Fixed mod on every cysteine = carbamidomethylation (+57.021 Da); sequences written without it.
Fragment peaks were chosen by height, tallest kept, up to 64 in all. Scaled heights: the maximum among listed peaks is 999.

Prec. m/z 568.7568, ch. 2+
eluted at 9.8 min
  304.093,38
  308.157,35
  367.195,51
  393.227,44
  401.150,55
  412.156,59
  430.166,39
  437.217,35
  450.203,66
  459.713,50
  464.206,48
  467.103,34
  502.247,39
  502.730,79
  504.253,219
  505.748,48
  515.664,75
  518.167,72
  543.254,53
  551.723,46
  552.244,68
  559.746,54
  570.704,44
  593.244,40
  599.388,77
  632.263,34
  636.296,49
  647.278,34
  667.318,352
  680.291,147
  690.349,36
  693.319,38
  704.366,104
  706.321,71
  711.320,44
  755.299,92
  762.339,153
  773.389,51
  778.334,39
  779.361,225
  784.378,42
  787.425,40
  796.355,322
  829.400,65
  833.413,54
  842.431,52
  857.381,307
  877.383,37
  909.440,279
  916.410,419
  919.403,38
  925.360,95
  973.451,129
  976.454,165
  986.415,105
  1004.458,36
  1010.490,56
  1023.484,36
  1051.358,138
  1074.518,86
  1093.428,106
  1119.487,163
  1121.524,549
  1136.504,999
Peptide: YGHVRDEFN (prob. 99%)
Mods: none; Intensity explained: 39%; Bond coverage: 6 of 8; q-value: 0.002; Measured neutral mass: 1135.499 Da
Annotation:
450.203,y7-NH3^2
502.730,b8^2
559.746,prec-H2O^2
680.291,y5
711.320,b6-NH3
762.339,y6-NH3
779.361,y6
857.381,b7
916.410,y7
973.451,y8
976.454,a8
1004.458,b8
1136.504,prec

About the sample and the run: The protein sample was treated with trypsin for digestion. Acquisition was done on timsTOF Pro.